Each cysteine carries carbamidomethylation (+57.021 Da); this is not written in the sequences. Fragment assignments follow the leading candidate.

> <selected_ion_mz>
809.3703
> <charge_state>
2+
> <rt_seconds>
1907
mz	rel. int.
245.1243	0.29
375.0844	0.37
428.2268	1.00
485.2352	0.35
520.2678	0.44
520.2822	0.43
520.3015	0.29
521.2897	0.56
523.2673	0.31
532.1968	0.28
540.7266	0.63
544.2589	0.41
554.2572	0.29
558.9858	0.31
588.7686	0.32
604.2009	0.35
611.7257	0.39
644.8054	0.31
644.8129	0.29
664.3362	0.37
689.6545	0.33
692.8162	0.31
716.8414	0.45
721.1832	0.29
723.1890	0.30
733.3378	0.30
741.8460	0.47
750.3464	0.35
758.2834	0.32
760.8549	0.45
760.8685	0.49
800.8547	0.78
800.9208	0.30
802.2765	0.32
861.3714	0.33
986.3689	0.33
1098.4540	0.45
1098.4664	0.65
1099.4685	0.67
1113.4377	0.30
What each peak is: 428.2268 = b4; 800.8547 = p-NH3++; 1099.4685 = b9 isotope; 1098.4664 = b9; 540.7266 = b9-H2O++; 520.2822 = y4
Peptide matches: {"RGVDY[+79.9663]NAEIPFEK": "60%"}
Measured neutral mass: 1616.726 Da

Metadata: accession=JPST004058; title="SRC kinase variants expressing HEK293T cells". Sample origin: Homo sapiens. Digest: trypsin.